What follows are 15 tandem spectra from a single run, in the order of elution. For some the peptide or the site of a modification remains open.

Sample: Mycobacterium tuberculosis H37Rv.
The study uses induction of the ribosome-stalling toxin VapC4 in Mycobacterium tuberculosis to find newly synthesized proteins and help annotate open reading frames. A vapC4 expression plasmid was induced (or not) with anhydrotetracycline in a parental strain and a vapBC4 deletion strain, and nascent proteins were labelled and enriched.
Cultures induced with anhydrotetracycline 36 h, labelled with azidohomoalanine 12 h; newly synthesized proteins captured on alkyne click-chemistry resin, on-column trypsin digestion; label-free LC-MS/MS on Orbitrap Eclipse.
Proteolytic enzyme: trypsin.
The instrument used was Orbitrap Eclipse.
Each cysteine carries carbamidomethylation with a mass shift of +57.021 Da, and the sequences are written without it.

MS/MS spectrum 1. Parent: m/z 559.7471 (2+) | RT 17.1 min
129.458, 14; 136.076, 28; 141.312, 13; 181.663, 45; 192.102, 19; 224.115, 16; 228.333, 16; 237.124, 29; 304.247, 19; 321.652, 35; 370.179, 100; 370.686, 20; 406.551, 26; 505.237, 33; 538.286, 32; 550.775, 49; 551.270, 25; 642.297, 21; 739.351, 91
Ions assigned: 370.179 is y6++, 739.351 is y6, 321.652 is y5++, 505.237 is y4, 237.124 is a2, 136.076 is imm(Y), 642.297 is y5
Peptide call: YTDPHNSER 90%
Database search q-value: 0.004; Protein match: Leucine--tRNA ligase (leuS, P9WFV1)

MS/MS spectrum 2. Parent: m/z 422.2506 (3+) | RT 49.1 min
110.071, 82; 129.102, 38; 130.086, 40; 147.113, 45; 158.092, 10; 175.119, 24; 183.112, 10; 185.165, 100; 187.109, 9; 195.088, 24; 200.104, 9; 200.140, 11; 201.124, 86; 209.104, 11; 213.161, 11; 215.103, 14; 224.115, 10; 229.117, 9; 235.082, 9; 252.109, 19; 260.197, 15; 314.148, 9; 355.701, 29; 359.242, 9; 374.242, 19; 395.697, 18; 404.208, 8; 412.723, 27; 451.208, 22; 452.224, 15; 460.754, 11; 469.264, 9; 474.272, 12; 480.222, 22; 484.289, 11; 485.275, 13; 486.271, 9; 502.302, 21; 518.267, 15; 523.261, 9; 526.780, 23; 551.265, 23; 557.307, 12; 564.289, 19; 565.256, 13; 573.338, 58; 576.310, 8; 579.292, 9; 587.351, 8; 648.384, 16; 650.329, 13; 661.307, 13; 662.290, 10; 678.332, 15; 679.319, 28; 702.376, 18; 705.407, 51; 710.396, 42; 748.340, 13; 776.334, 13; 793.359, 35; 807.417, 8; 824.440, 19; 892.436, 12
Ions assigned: 110.071 is imm(H), 147.113 is y1, 130.086 is y1-NH3, 129.102 is y1-H2O, 502.302 is y9-H2O++, 260.197 is y2, 557.307 is b5, 486.271 is b4
Peptide call: SRIEALPTHIK 90%
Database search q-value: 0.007; Protein match: Acetylglutamate kinase (argB, P9WQ01)
Probably co-isolated: LVDLNHAQNIK, charge 3, m/z 422.24; its peaks: 213.161 is b2, 374.242 is y3, 573.338 is y5, 710.396 is y6, 824.440 is y7

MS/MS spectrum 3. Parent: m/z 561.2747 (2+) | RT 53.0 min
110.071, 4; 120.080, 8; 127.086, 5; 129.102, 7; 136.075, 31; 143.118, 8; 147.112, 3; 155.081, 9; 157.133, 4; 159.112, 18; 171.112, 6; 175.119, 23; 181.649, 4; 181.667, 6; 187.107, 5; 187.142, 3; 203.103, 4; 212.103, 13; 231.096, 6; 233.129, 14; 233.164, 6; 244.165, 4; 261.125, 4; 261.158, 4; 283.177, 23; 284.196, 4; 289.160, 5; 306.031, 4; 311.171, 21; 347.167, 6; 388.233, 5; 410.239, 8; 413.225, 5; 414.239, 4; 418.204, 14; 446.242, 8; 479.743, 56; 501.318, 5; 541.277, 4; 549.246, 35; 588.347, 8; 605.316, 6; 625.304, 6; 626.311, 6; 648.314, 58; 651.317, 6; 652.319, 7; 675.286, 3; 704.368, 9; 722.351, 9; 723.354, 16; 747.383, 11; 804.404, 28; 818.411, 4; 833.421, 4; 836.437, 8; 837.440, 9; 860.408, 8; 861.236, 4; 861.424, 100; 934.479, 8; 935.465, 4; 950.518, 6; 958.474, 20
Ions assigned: 861.424 is y9, 648.314 is y6, 479.743 is y10++, 549.246 is y5, 136.075 is imm(Y), 804.404 is y8, 175.119 is y1, 311.171 is internal PGGV, 958.474 is y10, 233.129 is a2, 418.204 is y4, 212.103 is internal PGG, 747.383 is y7, 155.081 is internal PG, 410.239 is internal PGGVV, 347.167 is y3, 127.086 is internal PG-CO, 261.125 is b2, 541.277 is internal PGGVVM
Peptide call: YPGGVVMAGDR 99%
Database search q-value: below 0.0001; Protein match: Proteasome subunit beta (prcB, P9WHT9)

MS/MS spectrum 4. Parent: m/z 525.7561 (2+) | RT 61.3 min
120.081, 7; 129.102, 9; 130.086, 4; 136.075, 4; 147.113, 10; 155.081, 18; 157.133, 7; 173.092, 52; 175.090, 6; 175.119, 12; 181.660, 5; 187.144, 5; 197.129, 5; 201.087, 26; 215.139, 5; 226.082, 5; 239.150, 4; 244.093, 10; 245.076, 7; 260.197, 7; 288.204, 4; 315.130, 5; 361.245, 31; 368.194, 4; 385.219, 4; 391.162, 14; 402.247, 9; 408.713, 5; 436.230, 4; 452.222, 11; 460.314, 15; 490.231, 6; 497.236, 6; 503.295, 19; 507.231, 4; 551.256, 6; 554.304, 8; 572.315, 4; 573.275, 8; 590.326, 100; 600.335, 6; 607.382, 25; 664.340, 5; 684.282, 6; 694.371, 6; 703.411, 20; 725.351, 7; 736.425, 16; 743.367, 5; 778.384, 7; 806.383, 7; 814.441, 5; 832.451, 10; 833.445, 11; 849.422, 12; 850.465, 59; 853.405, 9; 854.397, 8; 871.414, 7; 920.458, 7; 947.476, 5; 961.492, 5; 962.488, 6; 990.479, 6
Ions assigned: 175.119 is y1, 452.222 is y9++, 120.081 is imm(F), 806.383 is y8, 507.231 is y5
Peptide call: FPGEISGGMR 90%
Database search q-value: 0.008; Protein match: Probable ribonucleotide transport ATP-binding protein mkl (mkl, P9WQL5)
Probably co-isolated: QKQELDEISTNIR, charge 3, m/z 525.28; its peaks: 288.204 is y2, 385.219 is b3, 402.247 is y3, 503.295 is y4, 590.326 is y5, 703.411 is y6, 832.451 is y7, 871.414 is b7, 947.476 is y8

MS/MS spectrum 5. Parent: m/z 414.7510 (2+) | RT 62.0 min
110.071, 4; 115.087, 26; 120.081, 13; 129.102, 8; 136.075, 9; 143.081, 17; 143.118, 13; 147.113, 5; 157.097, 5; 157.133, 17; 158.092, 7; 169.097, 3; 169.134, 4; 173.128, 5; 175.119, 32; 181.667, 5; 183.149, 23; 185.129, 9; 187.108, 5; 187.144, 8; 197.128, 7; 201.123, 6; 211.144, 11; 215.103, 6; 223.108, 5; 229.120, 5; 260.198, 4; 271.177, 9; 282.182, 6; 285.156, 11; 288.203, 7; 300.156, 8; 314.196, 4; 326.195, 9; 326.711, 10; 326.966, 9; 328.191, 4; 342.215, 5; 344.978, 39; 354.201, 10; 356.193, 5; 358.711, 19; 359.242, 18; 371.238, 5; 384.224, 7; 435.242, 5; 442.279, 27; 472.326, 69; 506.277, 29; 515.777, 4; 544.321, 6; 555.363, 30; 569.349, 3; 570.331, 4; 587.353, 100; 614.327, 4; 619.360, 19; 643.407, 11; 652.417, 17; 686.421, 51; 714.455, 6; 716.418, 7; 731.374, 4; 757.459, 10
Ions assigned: 587.353 is y5, 472.326 is y4, 686.421 is y6, 175.119 is y1, 115.087 is a2, 359.242 is y3, 157.133 is internal LA-CO, 143.081 is b2, 757.459 is y7, 271.177 is y2-NH3, 185.129 is internal LA, 300.156 is internal DLA, 288.203 is y2, 158.092 is y1-NH3, 201.123 is internal DL-CO, 215.103 is internal VD, 187.108 is internal VD-CO, 342.215 is y3-NH3, 229.120 is internal DL, 570.331 is y5-NH3, 328.191 is internal VDL
Peptide call: AAVDLALR 99%
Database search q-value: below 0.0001; Protein match: Antitoxin VapB11 (vapB11, P9WLU3)

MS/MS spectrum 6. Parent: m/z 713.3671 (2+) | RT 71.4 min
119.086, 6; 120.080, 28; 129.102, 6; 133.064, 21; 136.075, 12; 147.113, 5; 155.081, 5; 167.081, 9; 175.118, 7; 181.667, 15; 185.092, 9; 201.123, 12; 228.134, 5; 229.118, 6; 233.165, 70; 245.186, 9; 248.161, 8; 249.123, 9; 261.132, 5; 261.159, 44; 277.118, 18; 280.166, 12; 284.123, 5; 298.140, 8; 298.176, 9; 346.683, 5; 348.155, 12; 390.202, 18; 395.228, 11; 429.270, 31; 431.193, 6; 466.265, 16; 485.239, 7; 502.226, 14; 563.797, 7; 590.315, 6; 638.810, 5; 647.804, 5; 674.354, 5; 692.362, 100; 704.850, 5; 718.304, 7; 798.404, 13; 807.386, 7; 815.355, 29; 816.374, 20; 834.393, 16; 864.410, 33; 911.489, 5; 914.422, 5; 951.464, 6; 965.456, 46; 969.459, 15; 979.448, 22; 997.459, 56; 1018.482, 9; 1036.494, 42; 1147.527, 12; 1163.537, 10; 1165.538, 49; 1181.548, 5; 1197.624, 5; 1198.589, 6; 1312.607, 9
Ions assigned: 390.202 is y4, 798.404 is y8, 201.123 is a2, 563.797 is y11++, 590.315 is y6, 229.118 is b2, 129.102 is y1-H2O, 1197.624 is y12, 147.113 is y1, 704.850 is precursor-NH3++, 911.489 is y9
Peptide call: DIASQIHAISGADK 90%
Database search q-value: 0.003; Protein match: Oligopeptide-binding protein OppA (oppA, P9WGU5)
Probably co-isolated: NLGNLVPTDPDDR, charge 2, m/z 713.35; its peaks: 175.118 is y1, 228.134 is b2, 502.226 is y4, 718.304 is y6, 815.355 is y7, 914.422 is y8

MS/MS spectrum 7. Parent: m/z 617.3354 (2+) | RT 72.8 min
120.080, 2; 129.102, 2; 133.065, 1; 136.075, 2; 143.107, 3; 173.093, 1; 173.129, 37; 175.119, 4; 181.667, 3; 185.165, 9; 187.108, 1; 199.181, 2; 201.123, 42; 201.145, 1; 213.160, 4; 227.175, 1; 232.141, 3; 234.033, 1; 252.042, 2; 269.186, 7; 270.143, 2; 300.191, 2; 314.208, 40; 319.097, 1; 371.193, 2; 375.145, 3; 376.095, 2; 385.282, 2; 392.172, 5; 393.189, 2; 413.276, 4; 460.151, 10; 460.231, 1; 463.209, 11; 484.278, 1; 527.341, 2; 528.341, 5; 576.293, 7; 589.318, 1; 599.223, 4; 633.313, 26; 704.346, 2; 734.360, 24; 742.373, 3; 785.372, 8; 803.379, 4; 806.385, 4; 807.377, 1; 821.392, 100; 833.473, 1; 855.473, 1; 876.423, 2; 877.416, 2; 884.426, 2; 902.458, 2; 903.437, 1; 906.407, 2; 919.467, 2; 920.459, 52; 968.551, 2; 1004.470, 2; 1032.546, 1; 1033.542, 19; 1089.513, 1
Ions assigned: 821.392 is y8, 920.459 is y9, 201.123 is b2, 314.208 is b3, 173.129 is a2, 633.313 is y6, 734.360 is y7, 1033.542 is y10, 463.209 is y4, 185.165 is internal LV-CO, 576.293 is y5, 392.172 is y3, 175.119 is y1, 413.276 is b4, 803.379 is y8-H2O, 213.160 is internal LV, 232.141 is y2, 375.145 is y3-NH3, 199.181 is internal LL-CO, 902.458 is y9-H2O, 385.282 is a4, 300.191 is internal LVS, 227.175 is internal LL, 187.108 is internal VS, 903.437 is y9-NH3
Peptide call: SLLVSTGLACGR 99%
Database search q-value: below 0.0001; Protein match: DNA translocase FtsK (ftsK, P9WNA3)

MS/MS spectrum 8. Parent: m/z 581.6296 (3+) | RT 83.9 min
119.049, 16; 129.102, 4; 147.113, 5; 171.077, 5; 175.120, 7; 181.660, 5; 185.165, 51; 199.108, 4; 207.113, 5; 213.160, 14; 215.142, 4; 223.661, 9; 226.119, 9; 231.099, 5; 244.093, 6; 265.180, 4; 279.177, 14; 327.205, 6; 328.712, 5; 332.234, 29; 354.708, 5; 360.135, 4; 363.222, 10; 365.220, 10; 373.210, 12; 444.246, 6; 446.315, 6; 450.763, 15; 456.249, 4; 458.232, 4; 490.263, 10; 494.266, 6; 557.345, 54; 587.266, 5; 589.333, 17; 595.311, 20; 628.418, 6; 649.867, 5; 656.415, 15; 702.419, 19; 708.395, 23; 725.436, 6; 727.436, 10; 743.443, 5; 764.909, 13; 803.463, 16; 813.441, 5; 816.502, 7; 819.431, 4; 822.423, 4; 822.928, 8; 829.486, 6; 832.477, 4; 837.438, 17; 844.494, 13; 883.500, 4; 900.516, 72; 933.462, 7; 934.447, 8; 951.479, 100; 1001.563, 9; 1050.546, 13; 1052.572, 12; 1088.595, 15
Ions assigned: 373.210 is y3, 727.436 is y7, 444.246 is y4, 587.266 is b6, 147.113 is y1, 360.135 is b4, 129.102 is y1-H2O
Peptide call: GACAQVNSDLGLLAPEK 90%
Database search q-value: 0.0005; Protein match: Fumarate hydratase class II (fumC, P9WN93)

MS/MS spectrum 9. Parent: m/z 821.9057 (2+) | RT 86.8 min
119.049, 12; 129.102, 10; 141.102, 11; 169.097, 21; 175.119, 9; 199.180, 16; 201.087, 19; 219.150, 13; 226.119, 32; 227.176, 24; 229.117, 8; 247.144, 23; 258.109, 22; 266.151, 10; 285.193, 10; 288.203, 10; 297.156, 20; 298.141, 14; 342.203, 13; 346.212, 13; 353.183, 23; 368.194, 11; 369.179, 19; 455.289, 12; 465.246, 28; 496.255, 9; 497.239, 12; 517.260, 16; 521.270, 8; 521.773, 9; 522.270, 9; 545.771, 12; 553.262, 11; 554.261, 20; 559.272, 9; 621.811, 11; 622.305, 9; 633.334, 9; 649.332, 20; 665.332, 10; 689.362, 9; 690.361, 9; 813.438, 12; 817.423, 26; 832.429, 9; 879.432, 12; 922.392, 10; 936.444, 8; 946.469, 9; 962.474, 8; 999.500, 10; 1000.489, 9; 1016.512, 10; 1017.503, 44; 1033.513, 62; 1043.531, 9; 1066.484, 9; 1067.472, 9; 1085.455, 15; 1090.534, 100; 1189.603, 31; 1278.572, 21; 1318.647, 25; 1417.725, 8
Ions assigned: 247.144 is b2, 1085.455 is y9, 346.212 is b3, 219.150 is a2, 129.102 is y1-H2O, 922.392 is y8, 559.272 is y5
Peptide call: VFVVLYDM[+15.9949]TPADEK 90%
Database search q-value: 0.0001; Protein match: Conserved protein (Rv3304, O53356)
Probably co-isolated: ILVEVGPGGSLTGSAMR, charge 2, m/z 822.44; its peaks: 175.119 is y1, 227.176 is b2, 455.289 is b4, 879.432 is y9, 1033.513 is y11, 1090.534 is y12, 1189.603 is y13, 1318.647 is y14

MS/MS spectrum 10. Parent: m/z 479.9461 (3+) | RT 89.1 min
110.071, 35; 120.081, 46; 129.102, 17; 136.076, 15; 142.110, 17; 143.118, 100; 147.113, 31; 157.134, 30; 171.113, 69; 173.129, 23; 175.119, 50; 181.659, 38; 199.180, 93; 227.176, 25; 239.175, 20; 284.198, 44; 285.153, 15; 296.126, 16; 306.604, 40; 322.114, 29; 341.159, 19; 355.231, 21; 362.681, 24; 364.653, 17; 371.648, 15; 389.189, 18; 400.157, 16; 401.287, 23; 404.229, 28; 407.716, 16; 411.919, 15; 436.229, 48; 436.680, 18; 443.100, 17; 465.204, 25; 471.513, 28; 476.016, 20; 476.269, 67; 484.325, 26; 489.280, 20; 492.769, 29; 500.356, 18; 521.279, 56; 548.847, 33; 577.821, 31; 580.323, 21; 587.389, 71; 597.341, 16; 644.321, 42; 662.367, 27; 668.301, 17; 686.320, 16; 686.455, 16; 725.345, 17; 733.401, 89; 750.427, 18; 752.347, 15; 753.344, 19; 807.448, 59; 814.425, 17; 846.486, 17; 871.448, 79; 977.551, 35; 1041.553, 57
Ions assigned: 143.118 is a2, 871.448 is y9, 171.113 is b2, 807.448 is y9-CH4SO, 1041.553 is y11, 521.279 is y11++, 436.229 is y9++, 284.198 is b3, 644.321 is y6, 110.071 is imm(H), 977.551 is y11-CH4SO, 147.113 is y1, 577.821 is y12++, 492.769 is y10++, 404.229 is y9-CH4SO++, 580.323 is y6-CH4SO, 489.280 is y11-CH4SO++, 750.427 is y8-CH4SO, 814.425 is y8, 129.102 is y1-H2O, 407.716 is y8++
Peptide call: VAIIGLGGLGHM[+15.9949]GVK 99%
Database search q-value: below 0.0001; Protein match: NADP-dependent alcohol dehydrogenase C (adhC, P9WQC5)

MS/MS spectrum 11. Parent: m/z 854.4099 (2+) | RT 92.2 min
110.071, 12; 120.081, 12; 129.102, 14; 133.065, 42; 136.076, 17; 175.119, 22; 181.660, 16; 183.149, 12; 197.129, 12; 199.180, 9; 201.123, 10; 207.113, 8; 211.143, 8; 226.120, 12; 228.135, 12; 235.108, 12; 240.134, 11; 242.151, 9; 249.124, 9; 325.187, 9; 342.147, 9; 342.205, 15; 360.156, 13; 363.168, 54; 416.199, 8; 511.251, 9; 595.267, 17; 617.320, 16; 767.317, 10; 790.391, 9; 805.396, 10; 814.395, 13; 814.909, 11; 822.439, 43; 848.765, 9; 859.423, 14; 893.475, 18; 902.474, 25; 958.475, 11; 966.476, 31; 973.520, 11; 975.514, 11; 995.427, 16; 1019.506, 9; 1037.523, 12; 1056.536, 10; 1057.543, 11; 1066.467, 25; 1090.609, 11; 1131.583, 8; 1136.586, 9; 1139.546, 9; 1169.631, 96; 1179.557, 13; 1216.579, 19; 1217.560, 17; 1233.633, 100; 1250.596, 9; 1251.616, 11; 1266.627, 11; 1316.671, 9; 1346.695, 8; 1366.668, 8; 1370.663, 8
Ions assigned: 1066.467 is y9, 175.119 is y1, 136.076 is imm(Y), 595.267 is y4, 995.427 is y8, 1179.557 is y10, 767.317 is y6, 1250.596 is y11, 199.180 is a2
Peptide call: LLCAALAEVGDYPCR 90%
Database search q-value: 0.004; Protein match: UPF0039 protein Rv2851c (Rv2851c, P9WFQ5)
Probably co-isolated: EFTLCYAPTINSYK, charge 2, m/z 853.91; its peaks: 511.251 is y4, 822.439 is y7, 893.475 is y8, 1056.536 is y9, 1216.579 is y10

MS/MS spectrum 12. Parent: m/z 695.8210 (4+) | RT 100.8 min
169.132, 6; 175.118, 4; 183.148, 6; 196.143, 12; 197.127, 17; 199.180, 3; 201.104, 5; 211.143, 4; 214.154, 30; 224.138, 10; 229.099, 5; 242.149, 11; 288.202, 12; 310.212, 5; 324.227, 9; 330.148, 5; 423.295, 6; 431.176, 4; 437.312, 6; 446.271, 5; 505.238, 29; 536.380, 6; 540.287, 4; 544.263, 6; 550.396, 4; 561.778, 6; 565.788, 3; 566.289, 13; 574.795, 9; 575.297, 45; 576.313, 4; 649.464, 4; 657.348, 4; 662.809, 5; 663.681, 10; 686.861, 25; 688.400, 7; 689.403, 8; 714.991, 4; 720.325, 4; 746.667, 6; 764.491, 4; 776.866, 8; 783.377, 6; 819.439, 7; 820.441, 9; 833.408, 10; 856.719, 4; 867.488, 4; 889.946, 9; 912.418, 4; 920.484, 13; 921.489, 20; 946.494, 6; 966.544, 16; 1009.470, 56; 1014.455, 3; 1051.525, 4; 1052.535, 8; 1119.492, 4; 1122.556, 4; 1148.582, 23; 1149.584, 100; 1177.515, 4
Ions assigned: 505.238 is y12+++, 746.667 is y18+++, 175.118 is y1, 1119.492 is y18++, 1177.515 is y9, 1014.455 is y8
Peptide call: VNDLTPHFEDVQAHYDLSDDFFR 60%
Probably co-isolated: VPLLLLDSDIPENEHDLR, charge 3, m/z 696.70; its peaks: 197.127 is b2, 288.202 is y2, 310.212 is b3, 423.295 is b4, 536.380 is b5, 540.287 is y4, 649.464 is b6, 764.491 is b7, 783.377 is y6, 912.418 is y7, 966.544 is b9, 1009.470 is y8, 1122.556 is y9

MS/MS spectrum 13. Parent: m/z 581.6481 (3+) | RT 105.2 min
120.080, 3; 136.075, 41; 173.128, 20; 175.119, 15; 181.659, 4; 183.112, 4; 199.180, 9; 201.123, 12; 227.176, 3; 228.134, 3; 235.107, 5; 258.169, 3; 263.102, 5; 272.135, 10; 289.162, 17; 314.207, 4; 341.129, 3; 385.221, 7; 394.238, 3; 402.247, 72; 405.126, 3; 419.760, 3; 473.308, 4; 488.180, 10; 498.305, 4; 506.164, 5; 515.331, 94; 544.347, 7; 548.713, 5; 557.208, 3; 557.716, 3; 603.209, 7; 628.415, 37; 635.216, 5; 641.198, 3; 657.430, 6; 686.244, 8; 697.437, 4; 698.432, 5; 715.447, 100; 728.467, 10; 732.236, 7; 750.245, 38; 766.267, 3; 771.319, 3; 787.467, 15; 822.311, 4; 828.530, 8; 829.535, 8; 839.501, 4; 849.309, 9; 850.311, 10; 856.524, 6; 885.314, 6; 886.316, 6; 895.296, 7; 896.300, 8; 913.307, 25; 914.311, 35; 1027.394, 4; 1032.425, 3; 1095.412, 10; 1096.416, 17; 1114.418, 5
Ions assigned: 728.467 is y7, 544.347 is y5, 657.430 is y6, 856.524 is y8, 473.308 is y4, 839.501 is y8-NH3, 771.319 is b8-NH3
Peptide call: NSASLDEAVQALAVNLK 90%
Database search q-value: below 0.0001; Protein match: ESX-1 secretion system protein EccCb1 (eccCb1, P9WNB1)
Probably co-isolated: M[+15.9949]PCTEDYLSLILNR, charge 3, m/z 580.95; its peaks: 175.119 is y1, 289.162 is y2, 402.247 is y3, 405.126 is b3, 515.331 is y4, 628.415 is y5, 635.216 is b5, 715.447 is y6, 750.245 is b6, 828.530 is y7, 913.307 is b7

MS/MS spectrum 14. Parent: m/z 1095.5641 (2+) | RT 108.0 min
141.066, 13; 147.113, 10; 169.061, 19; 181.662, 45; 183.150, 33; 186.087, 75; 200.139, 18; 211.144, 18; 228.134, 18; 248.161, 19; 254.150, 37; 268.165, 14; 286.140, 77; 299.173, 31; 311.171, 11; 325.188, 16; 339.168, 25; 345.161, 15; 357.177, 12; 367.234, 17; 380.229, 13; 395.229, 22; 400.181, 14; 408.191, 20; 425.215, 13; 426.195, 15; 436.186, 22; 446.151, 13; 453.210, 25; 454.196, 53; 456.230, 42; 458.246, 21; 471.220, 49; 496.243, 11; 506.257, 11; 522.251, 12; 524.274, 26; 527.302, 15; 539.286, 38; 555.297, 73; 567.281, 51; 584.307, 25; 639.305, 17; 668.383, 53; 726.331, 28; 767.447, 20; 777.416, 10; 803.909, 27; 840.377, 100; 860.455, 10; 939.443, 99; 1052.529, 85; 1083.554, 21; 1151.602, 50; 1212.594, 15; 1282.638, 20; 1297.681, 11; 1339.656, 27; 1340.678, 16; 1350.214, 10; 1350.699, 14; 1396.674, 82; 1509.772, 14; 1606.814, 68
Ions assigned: 840.377 is y7, 939.443 is y8, 1052.529 is y9, 1396.674 is y13, 286.140 is internal IGD, 186.087 is b2, 555.297 is internal PLGGMV, 1606.814 is y15, 454.196 is b5-NH3, 567.281 is b6-NH3, 1151.602 is y10, 471.220 is b5, 456.230 is internal PLGGM, 183.150 is internal LP-CO, 299.173 is b3, 726.331 is y6, 1339.656 is y12, 803.909 is y15++, 524.274 is y4, 453.210 is b5-H2O, 339.168 is b4-NH3, 584.307 is b6, 395.229 is y3, 1282.638 is y11, 248.161 is y2, 169.061 is b2-NH3, 211.144 is internal LP, 200.139 is internal NI-CO, 228.134 is internal NI, 639.305 is y5, 325.188 is internal PLGG, 345.161 is internal GGMV, 1509.772 is y14, 268.165 is internal PLG, 400.181 is internal NIGD, 446.151 is internal NSDE, 506.257 is y4-H2O, 777.416 is b8-NH3, 147.113 is y1, 860.455 is y16++
Peptide call: ANIGDLPLGGMVIVNSDEFTK 99%
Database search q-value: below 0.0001; Protein match: 2-oxoglutarate oxidoreductase subunit KorA (korA, O53182)

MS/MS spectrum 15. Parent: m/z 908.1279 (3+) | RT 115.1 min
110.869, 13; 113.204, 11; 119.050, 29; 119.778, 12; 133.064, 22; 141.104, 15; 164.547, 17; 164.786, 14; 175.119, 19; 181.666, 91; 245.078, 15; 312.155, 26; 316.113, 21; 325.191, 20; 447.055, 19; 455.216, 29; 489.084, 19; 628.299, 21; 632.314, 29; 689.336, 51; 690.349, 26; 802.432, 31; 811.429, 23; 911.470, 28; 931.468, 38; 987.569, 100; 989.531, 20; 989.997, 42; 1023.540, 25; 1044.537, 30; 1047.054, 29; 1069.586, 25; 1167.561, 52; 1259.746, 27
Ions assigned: 1167.561 is b12, 689.336 is y6, 931.468 is y8, 802.432 is y7, 1044.537 is y9, 632.314 is y5, 312.155 is b6++, 175.119 is y1
Peptide call: SVVHEAAGTTVDPVDSLIELGGDVWR 90%
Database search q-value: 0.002; Protein match: GTPase Der (der, P9WNL3)